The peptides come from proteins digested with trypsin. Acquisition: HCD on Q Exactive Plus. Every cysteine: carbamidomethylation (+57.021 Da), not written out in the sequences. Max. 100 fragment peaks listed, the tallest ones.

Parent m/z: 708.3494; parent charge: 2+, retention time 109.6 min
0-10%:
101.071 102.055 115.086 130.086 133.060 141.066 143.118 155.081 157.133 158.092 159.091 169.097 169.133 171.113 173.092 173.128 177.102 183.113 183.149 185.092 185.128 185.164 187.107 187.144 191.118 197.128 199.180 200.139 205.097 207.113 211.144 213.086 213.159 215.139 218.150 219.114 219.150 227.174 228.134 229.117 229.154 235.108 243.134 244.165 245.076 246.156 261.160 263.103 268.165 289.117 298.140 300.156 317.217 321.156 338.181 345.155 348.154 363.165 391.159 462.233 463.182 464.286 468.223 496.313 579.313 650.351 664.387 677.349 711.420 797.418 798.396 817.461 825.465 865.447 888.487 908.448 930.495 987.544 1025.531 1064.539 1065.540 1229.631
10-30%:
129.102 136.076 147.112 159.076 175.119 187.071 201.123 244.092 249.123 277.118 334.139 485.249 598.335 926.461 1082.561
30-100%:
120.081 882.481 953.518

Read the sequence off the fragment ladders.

For precursor m/z 708.3494 and charge 2+: neutral mass 1414.684 Da.

y series | from C-terminus | start H2O + H+ (19.018):
y1 147.112: +128.094 = K
y2 218.150: +71.038 = A
y3 317.217: +99.067 = V
y4 464.286: +147.069 = F
y5 579.313: +115.027 = a gap consistent with D
y6 650.351: +71.038 = A
y7 797.418: +147.067 = F
y8 926.461: +129.043 = E
y9 1025.531: +99.070 = V
Spacing between the final y ion and MH+: 390.16 = residues left unassigned

The b series goes from the N-terminus, and its starting value is a proton (1.007):
b? 187.071: +186.064 = a mass that would fit W, or A + D, or E + G
b? 244.092: +57.021 = G
b? 391.159: +147.067 = F

Sequence with mass gaps: <gap 186.064>GFVEFA<gap 115.027>FVAK.

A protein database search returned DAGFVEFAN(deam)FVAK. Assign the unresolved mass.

The gap of 186.064 is DA, calculated 186.064.
The gap of 115.027 is N(deam), calculated 115.027.
Total: 1414.677 Da calculated, 1414.684 Da from the precursor.

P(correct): 99%
Marked peaks: 102.055 = imm E, 120.081 = imm F, 129.102 = y_1-H2O, 130.086 = y_1-NH3, 147.112 = y_1, 159.076 = a_2, 187.071 = b_2, 200.139 = y_2-H2O, 201.123 = y_2-NH3, 218.150 = y_2, 244.092 = b_3, 317.217 = y_3, 334.139 = int(FAN(deam)), 348.154 = int(EFA), 363.165 = a_4, 391.159 = b_4, 463.182 = int(EFAN(deam)), 464.286 = y_4, 579.313 = y_5, 650.351 = y_6, 797.418 = y_7, 908.448 = y_8-H2O, 926.461 = y_8, 1025.531 = y_9